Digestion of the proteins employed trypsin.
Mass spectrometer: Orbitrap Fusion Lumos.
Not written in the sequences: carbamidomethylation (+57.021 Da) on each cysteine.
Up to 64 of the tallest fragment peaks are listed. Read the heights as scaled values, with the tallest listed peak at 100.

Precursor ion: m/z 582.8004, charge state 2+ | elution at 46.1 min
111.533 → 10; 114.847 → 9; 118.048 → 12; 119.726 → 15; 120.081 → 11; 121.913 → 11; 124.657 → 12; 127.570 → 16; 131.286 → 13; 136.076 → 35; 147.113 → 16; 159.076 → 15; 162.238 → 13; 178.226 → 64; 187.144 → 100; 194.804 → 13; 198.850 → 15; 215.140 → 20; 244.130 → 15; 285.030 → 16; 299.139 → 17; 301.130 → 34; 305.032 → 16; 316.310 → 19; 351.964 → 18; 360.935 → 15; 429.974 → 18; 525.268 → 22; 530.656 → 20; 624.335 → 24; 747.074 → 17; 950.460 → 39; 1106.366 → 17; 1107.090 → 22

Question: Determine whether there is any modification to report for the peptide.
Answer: Nope.

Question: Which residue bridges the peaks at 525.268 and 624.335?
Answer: For a gap of 99.067, the match is valine (V), with residue mass 99.068.

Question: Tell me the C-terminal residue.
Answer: Lysine, K.

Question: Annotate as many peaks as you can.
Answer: a2 (187.144), y7 (950.460), imm. Y (136.076), y5 (624.335), y4 (525.268), b2 (215.140), y1 (147.113), y2-NH3 (244.130)

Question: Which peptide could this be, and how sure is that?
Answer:
  TIYYVYTNK [high, 98%]